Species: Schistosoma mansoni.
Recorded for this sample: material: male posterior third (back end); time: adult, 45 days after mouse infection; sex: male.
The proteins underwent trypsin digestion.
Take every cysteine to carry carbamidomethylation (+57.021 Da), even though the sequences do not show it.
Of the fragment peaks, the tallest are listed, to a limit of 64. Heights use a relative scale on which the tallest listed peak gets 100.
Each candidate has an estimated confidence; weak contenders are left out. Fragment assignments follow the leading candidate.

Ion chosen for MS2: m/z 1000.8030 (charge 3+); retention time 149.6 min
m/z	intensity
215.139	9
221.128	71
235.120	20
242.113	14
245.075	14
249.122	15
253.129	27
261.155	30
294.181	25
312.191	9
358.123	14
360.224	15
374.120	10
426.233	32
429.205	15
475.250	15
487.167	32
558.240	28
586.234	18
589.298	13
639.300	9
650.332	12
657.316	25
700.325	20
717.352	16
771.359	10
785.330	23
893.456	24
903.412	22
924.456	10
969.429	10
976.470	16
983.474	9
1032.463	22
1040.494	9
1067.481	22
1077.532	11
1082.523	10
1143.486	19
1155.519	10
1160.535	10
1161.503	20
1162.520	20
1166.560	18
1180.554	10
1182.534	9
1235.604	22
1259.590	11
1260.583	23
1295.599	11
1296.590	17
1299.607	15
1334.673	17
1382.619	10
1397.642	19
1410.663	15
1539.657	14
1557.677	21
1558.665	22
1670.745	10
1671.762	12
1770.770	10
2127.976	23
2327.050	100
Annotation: y2 = 261.155, y3 = 360.224, y4 = 475.250, y5 = 589.298, y6 = 717.352, y8 = 903.412, y9 = 1032.463, y10 = 1161.503, y11 = 1260.583, y12 = 1397.642, y13 = 1557.677, y14 = 1670.745, y20 = 2327.050, b2 = 249.122, y6-NH3 = 700.325, y10-H2O = 1143.486, y13-H2O = 1539.657, y20-NH3++ = 1155.519, b4-H2O = 429.205, b6-NH3 = 657.316, b17-NH3++ = 976.470, b18-H2O++ = 1040.494, a2 = 221.128, int. TI = 215.139, int. PTI-H2O = 294.181, int. PTI = 312.191, int. PTIN = 426.233, int. PTTEE = 558.240, y14 iso1 = 1671.762
Call: TFPTINPTTEEVICHVQ[Deamidated]EADQNDVNK (prob. 95%)
Molecular formula: C127H198N34O48S | Calculated monoisotopic mass: 2999.3818 Da | Explained intensity: 55% | Bonds covered: 14 of 25 | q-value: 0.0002 | Protein's organism: Schistosoma mansoni | Measured neutral mass: 2999.387 Da | Order not fixed by the main ion series: T1-F2, P3-N6, P7-V12, A19-D20, N25-K26